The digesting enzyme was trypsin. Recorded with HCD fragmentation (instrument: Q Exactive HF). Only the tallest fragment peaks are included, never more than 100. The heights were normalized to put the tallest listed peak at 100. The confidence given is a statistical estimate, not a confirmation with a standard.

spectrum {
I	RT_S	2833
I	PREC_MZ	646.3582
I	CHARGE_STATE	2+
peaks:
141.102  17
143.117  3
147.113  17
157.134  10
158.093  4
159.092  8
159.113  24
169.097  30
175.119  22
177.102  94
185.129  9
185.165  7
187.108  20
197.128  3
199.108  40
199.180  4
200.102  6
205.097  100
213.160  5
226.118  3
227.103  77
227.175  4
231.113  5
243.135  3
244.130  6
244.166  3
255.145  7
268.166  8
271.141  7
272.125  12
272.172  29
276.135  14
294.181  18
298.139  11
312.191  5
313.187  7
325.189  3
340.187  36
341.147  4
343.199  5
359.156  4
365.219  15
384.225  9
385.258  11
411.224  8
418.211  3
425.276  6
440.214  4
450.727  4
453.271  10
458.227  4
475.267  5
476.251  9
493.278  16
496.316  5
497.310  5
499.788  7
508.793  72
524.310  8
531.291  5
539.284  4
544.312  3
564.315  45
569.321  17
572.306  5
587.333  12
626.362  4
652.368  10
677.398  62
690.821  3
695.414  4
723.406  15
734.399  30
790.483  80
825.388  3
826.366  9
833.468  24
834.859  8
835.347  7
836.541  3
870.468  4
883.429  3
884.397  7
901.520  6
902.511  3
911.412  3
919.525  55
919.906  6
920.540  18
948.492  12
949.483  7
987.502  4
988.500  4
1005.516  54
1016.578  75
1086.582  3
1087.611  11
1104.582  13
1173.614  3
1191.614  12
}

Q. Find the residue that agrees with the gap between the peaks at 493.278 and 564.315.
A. A gap of 71.037 fits alanine (A), residue mass 71.037.

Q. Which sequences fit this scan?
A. GFAPEILAQAFK
Est. probability: 99%

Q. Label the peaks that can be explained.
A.
141.10 int. AP-CO
147.11 y(1)
157.13 int. LA-CO
169.10 int. AP
177.10 a(2)
185.13 int. LA
199.11 int. PE-CO
199.18 int. IL-CO
200.10 int. AQ
205.10 b(2)
227.10 int. PE
227.18 int. IL
243.14 int. EI
271.14 int. AQA
276.14 b(3)
294.18 y(2)
298.14 int. APE
313.19 int. LAQ
340.19 int. PEI
365.22 y(3)
384.23 int. LAQA
411.22 int. APEI
418.21 int. AQAF
453.27 int. PEIL
475.27 y(4)-H2O
476.25 y(4)-NH3
493.28 y(4)
499.79 y(9)-H2O++
508.79 y(9)++
524.31 int. PEILA
544.31 y(10)++
564.32 y(5)
652.37 int. PEILAQ
677.40 y(6)
790.48 y(7)
901.52 y(8)-H2O
919.53 y(8)
1016.58 y(9)
1087.61 y(10)

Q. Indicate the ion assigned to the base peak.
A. Ion b(2) is the peak at m/z 205.097: the first 2 residues (GF), charge 1+.